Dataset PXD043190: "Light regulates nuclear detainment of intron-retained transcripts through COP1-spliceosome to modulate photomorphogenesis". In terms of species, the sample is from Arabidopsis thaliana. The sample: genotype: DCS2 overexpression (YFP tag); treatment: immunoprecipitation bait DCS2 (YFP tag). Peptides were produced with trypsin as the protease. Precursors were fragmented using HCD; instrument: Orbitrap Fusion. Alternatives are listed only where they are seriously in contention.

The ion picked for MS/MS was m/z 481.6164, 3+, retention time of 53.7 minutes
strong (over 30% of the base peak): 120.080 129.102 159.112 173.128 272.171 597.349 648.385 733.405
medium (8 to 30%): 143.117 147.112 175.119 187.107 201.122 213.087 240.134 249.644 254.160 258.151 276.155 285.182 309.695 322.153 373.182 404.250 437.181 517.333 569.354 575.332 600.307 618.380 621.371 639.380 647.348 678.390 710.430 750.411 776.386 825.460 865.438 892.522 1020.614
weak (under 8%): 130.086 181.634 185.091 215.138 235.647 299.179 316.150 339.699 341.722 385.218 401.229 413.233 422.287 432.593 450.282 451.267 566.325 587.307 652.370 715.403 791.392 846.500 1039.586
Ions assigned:
| m/z | ion |
|---|---|
| 147.112 | y1 |
| 276.155 | y2 |
| 404.250 | y3 |
| 517.333 | y4 |
| 618.380 | y5 |
| 309.695 | y5^2+ |
| 733.405 | y6 |
| 648.385 | y11^2+ |
| 432.593 | y11^3+ |
| 401.229 | b3 |
| 249.644 | b4^2+ |
| 597.349 | b5 |
| 299.179 | b5^2+ |
| 710.430 | b6 |
| 825.460 | b7 |
| 413.233 | b7^2+ |
| 1039.586 | b9 |
| 129.102 | y1-H2O |
| 130.086 | y1-NH3 |
| 715.403 | y6-H2O |
| 639.380 | y11-H2O^2+ |
| 569.354 | a5 |
| 215.138 | internal-TL |
| 254.160 | internal-PR |
| 450.282 | internal-PRPV |
| 678.390 | internal-PRPVLD |
| 120.080 | immonium F |
What it could be:
* FPRPVLDTLKEK, 0.99
Formula: C67H111N17O18
Error: -1.3 ppm
Matched intensity: 51%
Protein's organism: Arabidopsis thaliana
Observed mass: 1441.827 Da
Residues the ladder does not order: P2-R3